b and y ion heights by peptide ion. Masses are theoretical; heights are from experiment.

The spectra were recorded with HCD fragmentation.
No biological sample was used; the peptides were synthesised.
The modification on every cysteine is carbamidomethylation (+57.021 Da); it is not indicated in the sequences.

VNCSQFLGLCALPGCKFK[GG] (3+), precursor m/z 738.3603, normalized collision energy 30
(214.119,50) <b2>
(261.156,60) <y1>
(374.149,20) <b3>
(408.224,40) <y2>
(425.716,370) <y6^2+>
(482.258,20) <y7^2+>
(536.319,40) <y3>
(589.240,40) <b5>
(696.350,60) <y4>
(736.308,40) <b6>
(753.371,90) <y5>
(849.392,70) <b7>
(850.424,1000) <y6>
(906.414,110) <b8>
(920.466,40) <y15^2+>
(963.508,70) <y7>
(1019.498,60) <b9>
(1034.545,40) <y8>
(1194.576,30) <y9>
(1250.566,30) <b11>

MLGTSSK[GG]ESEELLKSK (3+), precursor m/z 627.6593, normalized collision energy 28
(147.113,20) <y1>
(234.145,60) <y2>
(245.132,100) <b2>
(302.153,20) <b3>
(362.240,40) <y3>
(467.266,10) <y8^2+>
(475.324,40) <y4>
(588.408,30) <y5>
(652.856,20) <y10^2+>
(696.372,60) <y11^2+>
(717.451,30) <y6>
(739.888,130) <y12^2+>
(790.412,80) <y13^2+>
(818.923,1000) <y14^2+>
(846.493,20) <y7>
(875.465,310) <y15^2+>
(933.525,50) <y8>
(1062.568,40) <y9>
(1304.706,10) <y10>

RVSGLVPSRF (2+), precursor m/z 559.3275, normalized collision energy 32
(166.086,100) <y1>
(256.177,40) <b2>
(322.187,30) <y2>
(343.209,30) <b3>
(400.230,30) <b4>
(476.788,700) <b9^2+>
(506.272,200) <y4>
(513.314,190) <b5>
(605.341,70) <y5>
(612.383,1000) <b6>
(718.425,30) <y6>
(775.446,70) <y7>
(796.468,100) <b8>
(862.478,240) <y8>
(961.547,210) <y9>

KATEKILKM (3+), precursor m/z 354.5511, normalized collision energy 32
(150.058,600) <y1>
(200.139,150) <b2>
(278.153,1000) <y2>
(301.187,100) <b3>
(391.237,400) <y3>
(430.230,250) <b4>
(431.757,100) <y7^2+>
(504.321,150) <y4>
(558.325,150) <b5>
(632.416,100) <y5>

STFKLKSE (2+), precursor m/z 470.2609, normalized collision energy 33
(148.060,470) <y1>
(189.087,690) <b2>
(235.092,620) <y2>
(302.687,140) <y5^2+>
(336.155,30) <b3>
(353.218,50) <b6^2+>
(363.187,620) <y3>
(376.221,540) <y6^2+>
(396.734,80) <b7^2+>
(426.745,410) <y7^2+>
(464.250,80) <b4>
(476.271,760) <y4>
(577.334,310) <b5>
(604.366,1000) <y5>
(705.429,80) <b6>
(751.435,790) <y6>
(792.461,50) <b7>
(852.483,50) <y7>

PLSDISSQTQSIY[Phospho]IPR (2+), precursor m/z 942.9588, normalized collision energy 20
(175.119,40) <y1>
(272.172,1000) <y2>
(298.176,50) <b3>
(385.256,310) <y3>
(413.203,270) <b4>
(526.287,450) <b5>
(613.319,190) <b6>
(628.285,570) <y4>
(741.370,90) <y5>
(828.410,680) <b8>
(837.890,160) <y14^2+>
(929.457,80) <b9>
(956.460,60) <y7>
(1057.516,640) <b10>
(1257.632,300) <b12>
(1272.598,240) <y10>
(1359.630,600) <y11>
(1472.714,140) <y12>
(1500.662,180) <b13>
(1613.746,510) <b14>

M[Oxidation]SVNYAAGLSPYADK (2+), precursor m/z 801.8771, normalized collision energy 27
(147.113,50) <y1>
(235.075,600) <b2>
(262.140,110) <y2>
(333.177,130) <y3>
(334.143,630) <b3>
(448.186,230) <b4>
(496.240,20) <y4>
(578.288,10) <y11^2+>
(593.293,680) <y5>
(611.249,320) <b5>
(680.325,580) <y6>
(682.286,90) <b6>
(684.843,10) <y13^2+>
(753.324,90) <b7>
(810.345,30) <b8>
(850.430,860) <y8>
(921.468,930) <y9>
(923.429,60) <b9>
(992.505,1000) <y10>
(1010.461,50) <b10>
(1155.568,480) <y11>
(1269.611,900) <y12>
(1368.679,190) <y13>
(1455.711,60) <y14>

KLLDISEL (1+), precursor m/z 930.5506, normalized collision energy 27
(348.177,80) <y3>
(355.270,330) <b3>
(470.297,690) <b4>
(576.288,50) <y5>
(583.381,1000) <b5>
(670.413,390) <b6>
(689.372,80) <y6>
(799.456,640) <b7>

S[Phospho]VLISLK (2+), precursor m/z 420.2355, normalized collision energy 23
(147.113,30) <y1>
(260.197,20) <y2>
(267.074,40) <b2>
(287.202,140) <y5^2+>
(347.229,160) <y3>
(380.158,50) <b3>
(460.313,400) <y4>
(573.397,1000) <y5>
(672.465,110) <y6>

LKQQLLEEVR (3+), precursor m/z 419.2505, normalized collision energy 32
(175.119,370) <y1>
(242.186,70) <b2>
(249.655,20) <b4^2+>
(274.187,260) <y2>
(306.197,10) <b5^2+>
(323.182,20) <y5^2+>
(370.245,60) <b3>
(403.230,310) <y3>
(498.303,140) <b4>
(532.273,1000) <y4>
(571.830,40) <y9^2+>
(611.388,100) <b5>
(645.357,410) <y5>
(758.441,50) <y6>
(886.499,40) <y7>
(1014.558,20) <y8>